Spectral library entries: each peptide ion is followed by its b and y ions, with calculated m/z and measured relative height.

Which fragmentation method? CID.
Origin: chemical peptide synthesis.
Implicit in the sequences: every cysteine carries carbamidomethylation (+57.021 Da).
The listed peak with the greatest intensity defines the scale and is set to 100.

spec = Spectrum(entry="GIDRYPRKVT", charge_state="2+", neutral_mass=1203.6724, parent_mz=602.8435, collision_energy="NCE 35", peaks=[(171.113, 1, "b2"), (219.134, 1, "y2"), (286.140, 1, "b3"), (303.156, 1, "b5++"), (347.229, 4, "y3"), (351.682, 4, "b6++"), (382.227, 2, "y6++"), (429.733, 20, "b7++"), (442.241, 13, "b4"), (460.277, 100, "y7++"), (493.780, 51, "b8++"), (503.330, 3, "y4"), (517.791, 5, "y8++"), (543.314, 32, "b9++"), (574.333, 3, "y9++"), (605.304, 2, "b5"), (702.357, 2, "b6"), (763.446, 16, "y6"), (858.458, 6, "b7"), (919.547, 1, "y7"), (986.553, 1, "b8"), (1034.574, 1, "y8"), (1085.621, 1, "b9")])

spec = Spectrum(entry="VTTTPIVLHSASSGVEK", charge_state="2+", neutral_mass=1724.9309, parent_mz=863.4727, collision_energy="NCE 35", peaks=[(276.155, 3, "y2"), (375.224, 8, "y3"), (432.245, 2, "y4"), (451.222, 9, "y9++"), (519.277, 5, "y5"), (525.303, 2, "b10++"), (604.338, 6, "b12++"), (606.309, 20, "y6"), (662.367, 47, "y13++"), (676.364, 15, "b14++"), (677.346, 29, "y7"), (712.891, 36, "y14++"), (725.899, 2, "b15++"), (763.415, 54, "y15++"), (764.378, 49, "y8"), (790.420, 6, "b16++"), (901.437, 81, "y9"), (962.567, 27, "b9"), (1014.521, 57, "y10"), (1049.599, 2, "b10"), (1113.590, 36, "y11"), (1120.636, 8, "b11"), (1207.668, 6, "b12"), (1294.700, 6, "b13"), (1323.727, 100, "y13"), (1351.722, 4, "b14"), (1424.774, 11, "y14"), (1450.790, 7, "b15")])

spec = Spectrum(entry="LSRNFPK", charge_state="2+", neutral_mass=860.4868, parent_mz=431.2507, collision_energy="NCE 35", peaks=[(147.113, 4, "y1"), (201.123, 2, "b2"), (236.137, 1, "b4++"), (244.166, 32, "y2"), (253.142, 1, "y4++"), (309.672, 5, "b5++"), (331.193, 2, "y5++"), (357.224, 4, "b3"), (358.198, 25, "b6++"), (374.709, 16, "y6++"), (391.234, 8, "y3"), (471.267, 8, "b4"), (505.277, 8, "y4"), (618.336, 100, "b5"), (661.378, 4, "y5"), (715.389, 4, "b6"), (748.410, 7, "y6")])

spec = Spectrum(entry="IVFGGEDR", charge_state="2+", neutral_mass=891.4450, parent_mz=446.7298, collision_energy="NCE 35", peaks=[(175.119, 4, "y1"), (213.160, 31, "b2"), (267.119, 1, "y5++"), (290.146, 1, "y2"), (340.654, 12, "y6++"), (360.228, 7, "b3"), (390.188, 5, "y7++"), (417.250, 4, "b4"), (419.188, 6, "y3"), (474.271, 1, "b5"), (476.210, 6, "y4"), (533.231, 12, "y5"), (603.314, 1, "b6"), (680.300, 100, "y6"), (718.341, 3, "b7"), (779.368, 3, "y7")])

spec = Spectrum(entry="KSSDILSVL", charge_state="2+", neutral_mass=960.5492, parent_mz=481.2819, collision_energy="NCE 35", peaks=[(216.134, 1, "b2"), (231.170, 12, "y2"), (303.166, 1, "b3"), (318.202, 14, "y3"), (322.684, 1, "b6++"), (366.200, 1, "b7++"), (415.735, 25, "b8++"), (418.193, 1, "b4"), (431.286, 15, "y4"), (531.277, 16, "b5"), (544.370, 2, "y5"), (644.361, 32, "b6"), (659.397, 1, "y6"), (731.393, 23, "b7"), (746.429, 1, "y7"), (830.462, 100, "b8"), (833.461, 1, "y8")])